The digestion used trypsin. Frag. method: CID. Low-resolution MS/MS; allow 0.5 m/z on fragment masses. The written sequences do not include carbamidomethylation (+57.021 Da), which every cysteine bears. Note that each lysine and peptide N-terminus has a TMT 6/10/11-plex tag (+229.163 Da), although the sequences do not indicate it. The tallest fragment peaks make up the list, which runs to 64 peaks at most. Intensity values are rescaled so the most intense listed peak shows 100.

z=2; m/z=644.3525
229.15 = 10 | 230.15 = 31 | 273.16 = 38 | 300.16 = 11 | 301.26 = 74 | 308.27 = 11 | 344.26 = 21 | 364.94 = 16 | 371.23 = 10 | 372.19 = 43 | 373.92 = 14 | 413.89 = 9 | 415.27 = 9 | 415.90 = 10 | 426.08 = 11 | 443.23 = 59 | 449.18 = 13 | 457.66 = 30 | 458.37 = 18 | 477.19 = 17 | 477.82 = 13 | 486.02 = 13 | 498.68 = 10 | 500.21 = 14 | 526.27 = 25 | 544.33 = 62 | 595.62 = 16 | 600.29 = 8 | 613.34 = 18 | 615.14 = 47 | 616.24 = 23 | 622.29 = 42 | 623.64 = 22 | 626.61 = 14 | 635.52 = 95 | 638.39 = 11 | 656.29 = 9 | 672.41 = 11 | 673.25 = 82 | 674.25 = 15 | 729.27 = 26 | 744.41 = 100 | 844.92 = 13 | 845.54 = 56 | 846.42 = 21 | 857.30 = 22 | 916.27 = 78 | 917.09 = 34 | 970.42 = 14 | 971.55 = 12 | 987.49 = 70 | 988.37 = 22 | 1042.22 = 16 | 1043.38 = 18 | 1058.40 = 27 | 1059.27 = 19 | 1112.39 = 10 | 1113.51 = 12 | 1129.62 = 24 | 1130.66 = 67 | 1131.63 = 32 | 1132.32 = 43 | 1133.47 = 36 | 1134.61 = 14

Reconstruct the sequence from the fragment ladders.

Neutral precursor mass: 1286.690 Da, from m/z 644.3525 at charge 2+.

y-ion ladder, read starting at the C-terminus, from H2O plus a proton (19.018):
y? 373.92: +354.90 = a stretch that the mass alone does not identify
y? 673.25: +299.33 = tentatively L/I + W, order unknown
y? 744.41: +71.16 = A
y? 845.54: +101.13 = T
y? 916.27: +70.73 = A
y? 987.49: +71.22 = A
Beyond the last y ion, up to the whole peptide (MH+): 300.21 = A with the terminal +229.16

Beginning at a proton (1.007), read the b ions from the N-terminus:
b1 301.26: +300.25 = A with the terminal +229.16
b2 372.19: +70.93 = A
b3 443.23: +71.04 = A
b4 544.33: +101.10 = T
b5 615.14: +70.81 = A
b6 672.41: +57.27 = G
b7 729.27: +56.86 = G
b8 857.30: +128.03 = Q
b? 1113.51: +256.21 = a gap consistent with Q + Q
The whole peptide (MH+ - H2O) lies 156.18 above the last b ion, matching R

b 857.30 plus y 373.92 differs from the neutral mass plus two protons by 57.48 = G
b 1113.51 plus y 373.92 differs from the neutral mass plus two protons by 198.73 = tentatively A + Q, order unknown

The steps fix AAATAGGQG[198.73 Da]R, where a mass stands for residues that they leave open.

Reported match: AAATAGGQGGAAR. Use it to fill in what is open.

The gap of 198.73 is GAA, calculated 199.096.
The whole peptide comes to 1286.689 Da, against 1286.690 measured.

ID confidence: 0.99
Annotation: 229.15 = y2-NH3 | 273.16 = a1 | 300.16 = y3-NH3 | 301.26 = b1 | 344.26 = a2 | 372.19 = b2 | 373.92 = y4 | 415.27 = a3 | 443.23 = b3 | 526.27 = b4-H2O | 544.33 = b4 | 615.14 = b5 | 635.52 = prec-H2O^2 | 656.29 = y8-NH3 | 672.41 = b6 | 673.25 = y8 | 674.25 = y8 M+1 | 729.27 = b7 | 744.41 = y9 | 845.54 = y10 | 846.42 = y10 M+1 | 857.30 = b8 | 916.27 = y11 | 917.09 = y11 M+1 | 970.42 = y12-NH3 | 987.49 = y12 | 988.37 = y12 M+1 | 1113.51 = b12